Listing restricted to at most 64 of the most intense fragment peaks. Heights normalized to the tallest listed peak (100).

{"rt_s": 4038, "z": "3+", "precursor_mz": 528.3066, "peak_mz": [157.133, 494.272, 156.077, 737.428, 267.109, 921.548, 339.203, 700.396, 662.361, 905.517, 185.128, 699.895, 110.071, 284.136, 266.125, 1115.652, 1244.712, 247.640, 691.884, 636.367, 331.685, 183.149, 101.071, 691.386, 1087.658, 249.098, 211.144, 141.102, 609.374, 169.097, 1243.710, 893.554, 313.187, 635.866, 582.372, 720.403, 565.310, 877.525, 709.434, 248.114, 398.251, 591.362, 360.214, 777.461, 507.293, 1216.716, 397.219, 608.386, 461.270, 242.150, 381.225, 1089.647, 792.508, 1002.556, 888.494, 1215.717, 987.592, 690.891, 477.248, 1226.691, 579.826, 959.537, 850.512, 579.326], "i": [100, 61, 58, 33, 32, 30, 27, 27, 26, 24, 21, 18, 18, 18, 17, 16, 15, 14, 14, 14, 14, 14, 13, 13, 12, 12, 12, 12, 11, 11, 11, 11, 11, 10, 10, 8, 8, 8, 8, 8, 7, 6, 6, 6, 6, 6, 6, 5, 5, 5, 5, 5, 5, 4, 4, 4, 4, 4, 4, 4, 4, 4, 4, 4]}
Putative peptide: AIQLRPLEPAPIQH
Estimated confidence: 99%
Precursor error: -0.7 ppm
Cleavages seen: 11 of 13
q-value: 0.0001
Measured neutral mass: 1581.898 Da
Order not fixed by the main ion series: A1-I2, P6-L7
Explained peaks:
mz,ion
157.133,a2
494.272,y4
156.077,y1
267.109,y2-NH3
921.548,b8
339.203,int. PIQ
700.396,y12++ isotope
662.361,y6
185.128,b2
699.895,y12++
110.071,imm H
284.136,y2
266.125,y2-H2O
247.640,y4++
691.884,y12-NH3++ isotope
636.367,y11++ isotope
331.685,y6++
183.149,int. PL-CO
101.071,imm Q
691.386,y12-NH3++
211.144,int. PL
141.102,int. PA-CO
169.097,int. PA
893.554,a8
313.187,b3
635.866,y11++
582.372,b5
565.310,y5
398.251,int. QLR
507.293,int. PAPIQ
397.219,y3
242.150,int. IQ
1089.647,b10
792.508,b7
690.891,y12-H2O++
477.248,y4-NH3
579.826,y10++ isotope
579.326,y10++

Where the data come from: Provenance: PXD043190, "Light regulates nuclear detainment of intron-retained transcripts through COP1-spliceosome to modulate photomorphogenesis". Source species: Arabidopsis thaliana. Sample conditions: genotype: DCS3 overexpression (HA tag); treatment: immunoprecipitation bait DCS3 (HA tag). Digestion: trypsin. Spectra from Orbitrap Fusion, fragmentation method HCD.